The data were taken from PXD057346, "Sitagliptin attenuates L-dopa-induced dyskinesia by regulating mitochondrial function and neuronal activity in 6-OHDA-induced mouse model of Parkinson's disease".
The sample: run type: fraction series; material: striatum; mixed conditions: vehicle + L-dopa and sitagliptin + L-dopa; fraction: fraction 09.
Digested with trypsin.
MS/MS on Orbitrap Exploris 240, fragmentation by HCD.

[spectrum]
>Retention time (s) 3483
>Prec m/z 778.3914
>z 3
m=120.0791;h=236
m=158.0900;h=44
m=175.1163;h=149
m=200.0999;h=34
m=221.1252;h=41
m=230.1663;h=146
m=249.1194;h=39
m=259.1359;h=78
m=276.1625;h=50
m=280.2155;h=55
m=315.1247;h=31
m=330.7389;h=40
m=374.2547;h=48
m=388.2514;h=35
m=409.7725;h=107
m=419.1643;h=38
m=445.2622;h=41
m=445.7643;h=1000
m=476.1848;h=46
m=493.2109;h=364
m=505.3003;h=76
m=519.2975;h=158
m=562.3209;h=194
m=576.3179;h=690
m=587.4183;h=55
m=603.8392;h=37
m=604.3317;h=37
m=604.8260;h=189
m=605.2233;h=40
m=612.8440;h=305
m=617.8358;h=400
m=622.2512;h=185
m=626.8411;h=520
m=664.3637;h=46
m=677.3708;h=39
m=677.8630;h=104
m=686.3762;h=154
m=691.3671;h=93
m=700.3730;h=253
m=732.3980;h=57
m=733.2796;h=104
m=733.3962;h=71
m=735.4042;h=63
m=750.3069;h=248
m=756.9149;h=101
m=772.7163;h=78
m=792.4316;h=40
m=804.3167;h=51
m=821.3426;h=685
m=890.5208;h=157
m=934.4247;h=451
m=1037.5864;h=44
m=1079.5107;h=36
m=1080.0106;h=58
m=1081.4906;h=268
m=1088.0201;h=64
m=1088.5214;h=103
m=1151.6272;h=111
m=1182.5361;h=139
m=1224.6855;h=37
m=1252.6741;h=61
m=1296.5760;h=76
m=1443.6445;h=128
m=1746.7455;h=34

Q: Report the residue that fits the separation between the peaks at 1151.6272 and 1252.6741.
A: The spacing of 101.0469 matches threonine (T), whose residue mass is 101.0477.

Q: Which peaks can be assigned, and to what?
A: 175.1163 -> y(1) +R | 276.1625 -> y(2) +T | 493.2109 -> y(4) +GC[+57.0215] | 622.2512 -> y(5) +E | 750.3069 -> y(6) +Q | 821.3426 -> y(7) +A | 934.4247 -> y(8) +L | 1081.4906 -> y(9) +F | 1182.5361 -> y(10) +T | 1296.5760 -> y(11) +N | 1443.6445 -> y(12) +F | 1746.7455 -> y(15) +TSD | 587.4183 -> b(1) +[+229.1629]-K[+229.1629] | 388.2514 -> b(3) 2+ +TS | 890.5208 -> b(4) +D | 445.7643 -> b(4) 2+ | 1037.5864 -> b(5) +F | 519.2975 -> b(5) 2+ | 1151.6272 -> b(6) +N | 576.3179 -> b(6) 2+ | 1252.6741 -> b(7) +T | 626.8411 -> b(7) 2+ | 700.3730 -> b(8) 2+ +F | 756.9149 -> b(9) 2+ +L | 792.4316 -> b(10) 2+ +A | 158.0900 -> y(1)-NH3 | 259.1359 -> y(2)-NH3 | 419.1643 -> y(3)-NH3 | 476.1848 -> y(4)-NH3 | 605.2233 -> y(5)-NH3 | 733.2796 -> y(6)-NH3 | 804.3167 -> y(7)-NH3 | 617.8358 -> b(7)-H2O 2+ | 691.3671 -> b(8)-H2O 2+ | 1224.6855 -> a(7) | 772.7163 -> precursor-NH3 3+ | 200.0999 -> int. AQ | 221.1252 -> int. TF-CO | 249.1194 -> int. TF | 315.1247 -> int. QEG | 120.0791 -> immonium F | 230.1663 -> tag ion

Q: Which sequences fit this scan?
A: [+229.1629]-K[+229.1629]TSDFNTFLAQEGC[+57.0215]TR
Confidence: 0.99

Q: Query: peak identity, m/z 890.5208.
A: Peak at m/z 890.5208, assigned b(4): the first 4 residues (KTSD), charge 1+.